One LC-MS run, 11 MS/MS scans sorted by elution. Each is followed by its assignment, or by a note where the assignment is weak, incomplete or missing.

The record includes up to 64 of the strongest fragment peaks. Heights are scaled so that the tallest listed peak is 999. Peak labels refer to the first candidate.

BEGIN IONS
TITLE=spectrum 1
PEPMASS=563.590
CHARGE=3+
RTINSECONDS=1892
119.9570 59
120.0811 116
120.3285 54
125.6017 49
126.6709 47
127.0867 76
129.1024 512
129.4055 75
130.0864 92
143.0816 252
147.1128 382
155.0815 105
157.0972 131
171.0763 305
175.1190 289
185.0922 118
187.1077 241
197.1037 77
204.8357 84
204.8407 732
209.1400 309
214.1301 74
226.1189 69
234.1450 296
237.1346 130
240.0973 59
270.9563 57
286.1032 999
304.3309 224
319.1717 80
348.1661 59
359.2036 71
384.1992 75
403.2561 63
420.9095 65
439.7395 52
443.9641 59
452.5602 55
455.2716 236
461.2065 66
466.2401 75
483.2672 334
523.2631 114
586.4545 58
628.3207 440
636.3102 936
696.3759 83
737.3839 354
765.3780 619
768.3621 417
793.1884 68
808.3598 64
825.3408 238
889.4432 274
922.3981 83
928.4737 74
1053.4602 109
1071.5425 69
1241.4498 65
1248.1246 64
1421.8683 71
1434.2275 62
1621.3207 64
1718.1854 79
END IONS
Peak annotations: 175.1190 y1, 319.1717 y3, 466.2401 y4, 523.2631 y5, 636.3102 y6, 808.3598 y8, 461.2065 y9++, 214.1301 b2, 384.1992 b4, 483.2672 b5, 768.3621 b8, 1053.4602 b11, 197.1037 b2-NH3, 455.2716 a5, 286.1032 int. P(ox)GD, 120.0811 Imm-F
Candidate: GRP(ox)GVP(ox)GDP(ox)GDP(ox)GFSGR
Match confidence: uncertain

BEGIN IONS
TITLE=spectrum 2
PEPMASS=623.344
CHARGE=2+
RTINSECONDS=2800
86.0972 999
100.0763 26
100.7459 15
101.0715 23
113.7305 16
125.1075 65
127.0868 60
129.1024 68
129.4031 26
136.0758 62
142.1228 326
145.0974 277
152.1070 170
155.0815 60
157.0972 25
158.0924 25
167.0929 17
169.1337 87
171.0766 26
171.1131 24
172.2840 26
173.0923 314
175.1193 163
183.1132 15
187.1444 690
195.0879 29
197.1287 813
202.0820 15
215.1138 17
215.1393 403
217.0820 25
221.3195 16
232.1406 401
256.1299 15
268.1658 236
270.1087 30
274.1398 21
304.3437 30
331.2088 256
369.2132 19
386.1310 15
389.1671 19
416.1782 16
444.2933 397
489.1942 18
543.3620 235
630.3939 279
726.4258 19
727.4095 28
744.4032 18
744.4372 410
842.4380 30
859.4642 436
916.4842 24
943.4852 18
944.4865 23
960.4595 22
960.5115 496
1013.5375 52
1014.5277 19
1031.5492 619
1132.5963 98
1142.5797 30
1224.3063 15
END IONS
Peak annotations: -
Candidate: unidentified

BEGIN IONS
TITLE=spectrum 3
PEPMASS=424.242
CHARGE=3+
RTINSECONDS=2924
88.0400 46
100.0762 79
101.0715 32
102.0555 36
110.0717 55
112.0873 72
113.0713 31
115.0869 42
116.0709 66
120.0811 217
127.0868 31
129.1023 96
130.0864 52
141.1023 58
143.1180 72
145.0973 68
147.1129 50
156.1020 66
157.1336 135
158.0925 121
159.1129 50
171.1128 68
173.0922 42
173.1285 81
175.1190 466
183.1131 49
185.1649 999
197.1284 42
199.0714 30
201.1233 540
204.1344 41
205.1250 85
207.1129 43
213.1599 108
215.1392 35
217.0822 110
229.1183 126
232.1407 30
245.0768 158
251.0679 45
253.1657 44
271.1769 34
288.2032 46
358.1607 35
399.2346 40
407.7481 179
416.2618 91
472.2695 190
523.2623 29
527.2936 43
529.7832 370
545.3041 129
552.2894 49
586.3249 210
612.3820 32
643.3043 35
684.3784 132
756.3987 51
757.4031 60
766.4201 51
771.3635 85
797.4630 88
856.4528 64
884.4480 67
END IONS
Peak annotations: -
Candidate: unknown

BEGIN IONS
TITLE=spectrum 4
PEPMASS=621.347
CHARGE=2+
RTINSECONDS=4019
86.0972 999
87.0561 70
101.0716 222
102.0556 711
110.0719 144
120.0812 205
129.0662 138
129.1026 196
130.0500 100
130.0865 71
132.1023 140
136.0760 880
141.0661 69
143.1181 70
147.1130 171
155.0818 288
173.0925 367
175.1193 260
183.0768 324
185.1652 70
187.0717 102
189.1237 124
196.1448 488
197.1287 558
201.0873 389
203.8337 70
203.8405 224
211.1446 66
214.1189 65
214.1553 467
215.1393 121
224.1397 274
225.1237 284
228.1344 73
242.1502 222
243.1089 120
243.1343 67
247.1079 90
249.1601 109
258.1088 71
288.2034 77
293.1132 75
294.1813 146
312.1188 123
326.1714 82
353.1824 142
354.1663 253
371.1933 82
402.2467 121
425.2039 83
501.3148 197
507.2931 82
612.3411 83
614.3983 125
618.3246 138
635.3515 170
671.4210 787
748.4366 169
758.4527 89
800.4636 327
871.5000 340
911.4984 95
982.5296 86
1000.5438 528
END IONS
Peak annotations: 175.1193 y1, 288.2034 y2, 402.2467 y3, 501.3148 y4, 614.3983 y5, 671.4210 y6, 800.4636 y7, 871.5000 y8, 1000.5438 y9, 242.1502 b2, 371.1933 b3, 982.5296 y9-H2O, 224.1397 b2-H2O, 225.1237 b2-NH3, 353.1824 b3-H2O, 354.1663 b3-NH3, 425.2039 b4-NH3, 101.0716 a1, 214.1553 a2, 612.3411 prec-H2O++, 173.0925 int. EA-CO, 183.0768 int. EA-H2O, 187.0717 int. EG, 201.0873 int. EA, 214.1189 int. VN, 215.1393 int. LE-CO, 228.1344 int. NL, 243.1343 int. LE, 258.1088 int. AEG, 86.0972 Imm-L/I, 87.0561 Imm-N, 102.0556 Imm-E
Candidate: QLEAEGLVNLR
Match confidence: secure
Explained intensity: 60% | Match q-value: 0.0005 | Termini: one end was not made by the enzyme

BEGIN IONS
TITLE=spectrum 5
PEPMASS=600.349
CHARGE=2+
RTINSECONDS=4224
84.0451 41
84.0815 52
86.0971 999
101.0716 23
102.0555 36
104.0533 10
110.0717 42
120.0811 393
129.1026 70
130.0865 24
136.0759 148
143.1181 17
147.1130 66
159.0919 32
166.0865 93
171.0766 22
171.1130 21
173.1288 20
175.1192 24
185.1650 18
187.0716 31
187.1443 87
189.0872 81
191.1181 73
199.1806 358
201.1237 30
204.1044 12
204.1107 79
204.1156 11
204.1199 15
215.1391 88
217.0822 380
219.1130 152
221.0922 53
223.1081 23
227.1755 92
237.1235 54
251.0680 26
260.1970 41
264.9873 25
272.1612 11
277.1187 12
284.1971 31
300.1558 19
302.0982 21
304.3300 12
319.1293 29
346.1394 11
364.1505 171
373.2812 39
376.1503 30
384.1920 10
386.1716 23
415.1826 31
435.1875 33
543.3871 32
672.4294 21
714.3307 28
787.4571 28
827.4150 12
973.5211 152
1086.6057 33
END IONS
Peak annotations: 147.1130 y1, 260.1970 y2, 373.2812 y3, 543.3871 y5, 672.4294 y6, 787.4571 y7, 973.5211 y9, 1086.6057 y10, 227.1755 b2, 284.1971 b3, 714.3307 b7, 827.4150 b8, 129.1026 y1-H2O, 130.0865 y1-NH3, 199.1806 a2, 143.1181 int. LG-CO, 171.1130 int. LG, 187.0716 int. GE, 300.1558 int. LGE, 302.0982 int. GED, 415.1826 int. LGED, 84.0451 Imm-E-H2O, 84.0815 Imm-K-NH3, 86.0971 Imm-L/I, 102.0555 Imm-E
Candidate: ILGEDEGLILK
Match confidence: secure
Explained intensity: 49% | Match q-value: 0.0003 | Termini: one end was not made by the enzyme

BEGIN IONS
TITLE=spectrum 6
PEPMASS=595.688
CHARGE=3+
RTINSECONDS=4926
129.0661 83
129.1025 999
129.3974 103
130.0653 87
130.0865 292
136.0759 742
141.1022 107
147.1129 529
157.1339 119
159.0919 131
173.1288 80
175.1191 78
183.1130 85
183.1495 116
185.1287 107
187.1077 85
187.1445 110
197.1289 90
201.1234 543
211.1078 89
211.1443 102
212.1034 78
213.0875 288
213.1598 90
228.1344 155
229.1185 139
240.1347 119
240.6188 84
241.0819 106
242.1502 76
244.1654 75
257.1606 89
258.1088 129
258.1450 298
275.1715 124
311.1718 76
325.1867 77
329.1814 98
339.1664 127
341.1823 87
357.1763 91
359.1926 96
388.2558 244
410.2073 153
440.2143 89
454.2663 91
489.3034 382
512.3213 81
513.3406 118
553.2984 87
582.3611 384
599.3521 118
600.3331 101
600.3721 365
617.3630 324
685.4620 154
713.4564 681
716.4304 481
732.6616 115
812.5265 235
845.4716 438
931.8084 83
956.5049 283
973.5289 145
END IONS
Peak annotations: 147.1129 y1, 275.1715 y2, 388.2558 y3, 489.3034 y4, 617.3630 y5, 716.4304 y6, 845.4716 y7, 973.5289 y8, 513.3406 b5, 600.3721 b6, 713.4564 b7, 812.5265 b8, 129.1025 y1-H2O, 130.0865 y1-NH3, 257.1606 y2-H2O, 258.1450 y2-NH3, 599.3521 y5-H2O, 600.3331 y5-NH3, 956.5049 y8-NH3, 582.3611 b6-H2O, 685.4620 a7, 173.1288 int. LS-CO, 183.1130 int. LS-H2O, 187.1077 int. VS, 201.1234 int. LS, 211.1078 int. EV-H2O, 213.1598 int. LV, 228.1344 int. VQ, 229.1185 int. EV, 242.1502 int. LQ, 258.1088 int. QE, 311.1718 int. VQT-H2O, 329.1814 int. VQT, 339.1664 int. VQE-H2O, 357.1763 int. VQE
Candidate: K(me)LSAVSLVQEVQTLQK
Match confidence: uncertain

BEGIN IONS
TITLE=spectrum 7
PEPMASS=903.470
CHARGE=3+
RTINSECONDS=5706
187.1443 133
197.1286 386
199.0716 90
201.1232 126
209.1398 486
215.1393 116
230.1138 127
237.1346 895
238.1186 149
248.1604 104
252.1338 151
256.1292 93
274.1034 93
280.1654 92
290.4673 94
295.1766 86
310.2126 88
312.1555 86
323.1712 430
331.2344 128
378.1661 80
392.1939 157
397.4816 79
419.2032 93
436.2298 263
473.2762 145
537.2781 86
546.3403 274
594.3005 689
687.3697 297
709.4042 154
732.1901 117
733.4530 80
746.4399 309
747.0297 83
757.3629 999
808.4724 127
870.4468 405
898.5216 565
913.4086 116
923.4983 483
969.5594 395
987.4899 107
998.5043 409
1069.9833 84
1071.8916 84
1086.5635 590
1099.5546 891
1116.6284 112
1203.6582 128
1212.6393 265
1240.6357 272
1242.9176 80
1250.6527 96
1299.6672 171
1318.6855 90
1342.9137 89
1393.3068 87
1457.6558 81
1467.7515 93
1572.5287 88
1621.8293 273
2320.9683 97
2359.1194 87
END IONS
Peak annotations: 436.2298 y3, 537.2781 y4, 594.3005 y5, 757.3629 y6, 870.4468 y7, 998.5043 y8, 1099.5546 y9, 1212.6393 y10, 1299.6672 y11, 1467.7515 y13, 1621.8293 y15, 237.1346 b2, 546.3403 b5, 709.4042 b6, 808.4724 b7, 923.4983 b8, 1086.5635 b9, 1240.6357 b11, 419.2032 y3-NH3, 209.1398 a2, 187.1443 int. LT-CO, 197.1286 int. VP, 201.1232 int. SL, 215.1393 int. LT, 230.1138 int. TQ, 238.1186 int. PAS-H2O, 252.1338 int. PGP, 256.1292 int. PAS, 310.2126 int. PVI, 323.1712 int. PGPA, 378.1661 int. YVD, 473.2762 int. PVIY, 687.3697 int. PVIYVD
Candidate: HVPVIYVDYPGPASLTQIYGTFNR picked at isotope +1
Match confidence: secure
Explained intensity: 72% | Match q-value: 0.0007

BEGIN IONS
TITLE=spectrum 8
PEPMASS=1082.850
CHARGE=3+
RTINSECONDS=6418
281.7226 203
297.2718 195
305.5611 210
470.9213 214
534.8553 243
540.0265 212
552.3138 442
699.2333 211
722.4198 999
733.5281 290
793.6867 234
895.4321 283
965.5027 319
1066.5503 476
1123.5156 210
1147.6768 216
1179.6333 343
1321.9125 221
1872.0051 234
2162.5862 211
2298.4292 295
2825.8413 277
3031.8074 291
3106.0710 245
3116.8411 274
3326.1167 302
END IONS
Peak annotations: 552.3138 y4, 722.4198 y6, 965.5027 y8, 1066.5503 y9, 1179.6333 y10
Candidate: GYVQEQFSWQHYYWYLTNEGITYLR picked at isotope +2
Match confidence: uncertain

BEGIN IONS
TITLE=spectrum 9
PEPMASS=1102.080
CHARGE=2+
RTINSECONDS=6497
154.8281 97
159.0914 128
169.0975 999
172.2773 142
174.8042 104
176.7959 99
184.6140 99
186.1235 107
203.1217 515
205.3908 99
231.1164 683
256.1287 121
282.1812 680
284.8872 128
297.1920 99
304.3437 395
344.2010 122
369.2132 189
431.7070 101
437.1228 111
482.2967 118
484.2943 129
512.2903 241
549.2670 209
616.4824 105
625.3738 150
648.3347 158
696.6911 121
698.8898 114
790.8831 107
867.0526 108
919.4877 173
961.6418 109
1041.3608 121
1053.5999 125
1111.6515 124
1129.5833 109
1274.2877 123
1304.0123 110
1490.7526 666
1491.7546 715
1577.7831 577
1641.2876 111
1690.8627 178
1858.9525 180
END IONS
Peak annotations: 549.2670 y4, 648.3347 y5, 919.4877 y8, 1490.7526 y13, 1577.7831 y14, 1690.8627 y15, 1858.9525 y17, 231.1164 b2, 344.2010 b3, 512.2903 b5, 625.3738 b6, 203.1217 a2, 484.2943 a5, 282.1812 int. LPA, 369.2132 int. PALS, 159.0914 Imm-W, 1491.7546 y13 iso1
Candidate: VMLPALSPTMELGTIVSWEK picked at isotope +1
Match confidence: probable
Explained intensity: 57% | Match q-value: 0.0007

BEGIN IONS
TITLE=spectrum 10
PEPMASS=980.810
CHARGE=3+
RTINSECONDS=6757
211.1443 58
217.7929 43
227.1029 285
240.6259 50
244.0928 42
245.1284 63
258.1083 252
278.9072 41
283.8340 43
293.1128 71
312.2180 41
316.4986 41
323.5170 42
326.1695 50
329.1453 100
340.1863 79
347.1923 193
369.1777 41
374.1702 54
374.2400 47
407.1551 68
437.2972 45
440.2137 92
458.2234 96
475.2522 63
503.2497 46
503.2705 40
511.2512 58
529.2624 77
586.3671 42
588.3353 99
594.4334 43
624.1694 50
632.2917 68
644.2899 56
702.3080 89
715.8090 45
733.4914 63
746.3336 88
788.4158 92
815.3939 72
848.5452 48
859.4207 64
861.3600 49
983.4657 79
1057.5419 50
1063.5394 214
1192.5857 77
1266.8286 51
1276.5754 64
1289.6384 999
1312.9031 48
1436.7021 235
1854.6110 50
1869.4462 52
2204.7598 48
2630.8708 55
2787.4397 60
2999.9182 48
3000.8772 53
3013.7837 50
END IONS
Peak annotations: 347.1923 y3, 475.2522 y4, 588.3353 y5, 788.4158 y7, 1063.5394 y9, 1192.5857 y10, 1289.6384 y11, 1436.7021 y12, 258.1083 b3, 458.2234 b5, 529.2624 b6, 644.2899 b7, 983.4657 b10, 440.2137 b5-H2O, 511.2512 b6-H2O, 211.1443 int. PL, 227.1029 int. PE, 244.0928 int. EN, 245.1284 int. FP, 293.1128 int. EY, 326.1695 int. DPL, 329.1453 int. QEA, 340.1863 int. PLE, 374.1702 int. FPE, 407.1551 int. YEN, 503.2497 int. PLEY, 632.2917 int. PLEYE, 702.3080 int. PEFQEA, 746.3336 int. PLEYEN
Candidate: AADSLADPLEYENLFPEFQEALQAEK picked at isotope +2
Match confidence: secure
Explained intensity: 71% | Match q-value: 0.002

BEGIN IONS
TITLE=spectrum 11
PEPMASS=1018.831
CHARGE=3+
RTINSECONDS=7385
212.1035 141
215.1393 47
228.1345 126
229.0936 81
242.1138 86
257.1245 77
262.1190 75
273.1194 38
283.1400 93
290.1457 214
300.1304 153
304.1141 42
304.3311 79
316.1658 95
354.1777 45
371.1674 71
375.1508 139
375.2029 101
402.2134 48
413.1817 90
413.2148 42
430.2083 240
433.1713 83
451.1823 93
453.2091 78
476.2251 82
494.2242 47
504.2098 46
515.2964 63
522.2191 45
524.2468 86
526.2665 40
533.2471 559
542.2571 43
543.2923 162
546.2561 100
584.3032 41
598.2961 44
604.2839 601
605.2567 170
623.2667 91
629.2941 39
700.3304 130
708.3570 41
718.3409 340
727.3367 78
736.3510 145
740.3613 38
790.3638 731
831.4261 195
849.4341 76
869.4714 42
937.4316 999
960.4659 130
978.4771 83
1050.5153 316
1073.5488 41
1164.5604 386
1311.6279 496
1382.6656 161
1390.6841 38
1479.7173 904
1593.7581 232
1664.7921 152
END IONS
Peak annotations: 290.1457 y2, 476.2251 y3, 533.2471 y4, 604.2839 y5, 790.3638 y6, 937.4316 y7, 1050.5153 y8, 1164.5604 y9, 1311.6279 y10, 1382.6656 y11, 1479.7173 y12, 740.3613 y12++, 1593.7581 y13, 1664.7921 y14, 375.1508 b4, 522.2191 b5, 623.2667 b6, 736.3510 b7, 849.4341 b8, 978.4771 b9, 1390.6841 b13, 273.1194 y2-NH3, 242.1138 b3-H2O, 504.2098 b5-H2O, 605.2567 b6-H2O, 718.3409 b7-H2O, 831.4261 b8-H2O, 960.4659 b9-H2O, 1073.5488 b10-H2O, 494.2242 a5, 708.3570 a7, 212.1035 int. NP, 215.1393 int. TL, 228.1345 int. LN, 229.0936 int. NN, 257.1245 int. NAA, 262.1190 int. FN, 283.1400 int. ANP, 300.1304 int. NNA, 304.1141 int. TSD, 316.1658 int. PAF, 354.1777 int. AANP, 371.1674 int. NNAA, 375.2029 int. FNL, 413.2148 int. LNNA, 430.2083 int. NPAF, 451.1823 int. TSDF, 543.2923 int. PAFNL
Candidate: ATSDFTLLELNNAANPAFNLFWAGWDR
Match confidence: secure
Explained intensity: 90% | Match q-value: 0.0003 | Termini: one end was not made by the enzyme

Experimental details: For digestion, trypsin was used. Source instrument: Q Exactive.